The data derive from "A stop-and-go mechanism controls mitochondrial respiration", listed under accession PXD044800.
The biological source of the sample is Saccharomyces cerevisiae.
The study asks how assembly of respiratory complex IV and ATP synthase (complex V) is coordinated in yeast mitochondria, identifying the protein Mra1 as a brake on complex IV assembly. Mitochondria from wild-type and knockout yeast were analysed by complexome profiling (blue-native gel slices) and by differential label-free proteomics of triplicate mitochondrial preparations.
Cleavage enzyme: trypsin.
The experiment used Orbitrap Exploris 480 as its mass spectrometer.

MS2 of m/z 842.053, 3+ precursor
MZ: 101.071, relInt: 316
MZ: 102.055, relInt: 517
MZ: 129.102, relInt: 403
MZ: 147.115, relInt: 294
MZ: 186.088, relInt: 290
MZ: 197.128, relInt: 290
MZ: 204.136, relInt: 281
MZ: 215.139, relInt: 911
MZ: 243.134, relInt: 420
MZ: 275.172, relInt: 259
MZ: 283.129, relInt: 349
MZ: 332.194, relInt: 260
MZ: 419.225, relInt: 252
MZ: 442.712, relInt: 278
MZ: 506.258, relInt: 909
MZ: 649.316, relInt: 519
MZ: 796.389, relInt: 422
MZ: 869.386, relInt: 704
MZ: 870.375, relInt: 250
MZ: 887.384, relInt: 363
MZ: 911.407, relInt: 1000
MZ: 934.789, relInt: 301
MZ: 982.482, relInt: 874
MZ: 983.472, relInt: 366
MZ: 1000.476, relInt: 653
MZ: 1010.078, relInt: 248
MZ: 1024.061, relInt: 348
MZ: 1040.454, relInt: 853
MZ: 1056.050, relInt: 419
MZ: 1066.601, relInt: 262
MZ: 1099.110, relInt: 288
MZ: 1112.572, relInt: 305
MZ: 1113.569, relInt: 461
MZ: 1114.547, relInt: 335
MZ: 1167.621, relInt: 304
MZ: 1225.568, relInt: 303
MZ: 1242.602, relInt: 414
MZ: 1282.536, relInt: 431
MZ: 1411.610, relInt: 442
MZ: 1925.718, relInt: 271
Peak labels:
911.407: y9
215.139: a2
506.258: y6
1040.454: y10
869.386: b7-H2O
1000.476: b8
649.316: y7
102.055: a1
1113.569: b9
1411.610: y14
796.389: y8
243.134: b2
1242.602: b10
129.102: y1-H2O
887.384: b7
101.071: imm Q
1225.568: b10-NH3
147.115: y1
186.088: GQ internal
204.136: y2
332.194: y4
275.172: y3
419.225: y5
870.375: b7-NH3
Top hit: EIETYHNLLEGGQEDFE[Methyl]SSGAGK, probability 90%
Chemical formula: C108H162N28O42
Matched intensity: 67%
Protein: Keratin, type I cytoskeletal 9 (KRT9, P35527)
Protein positions: 450-472
Species: Homo sapiens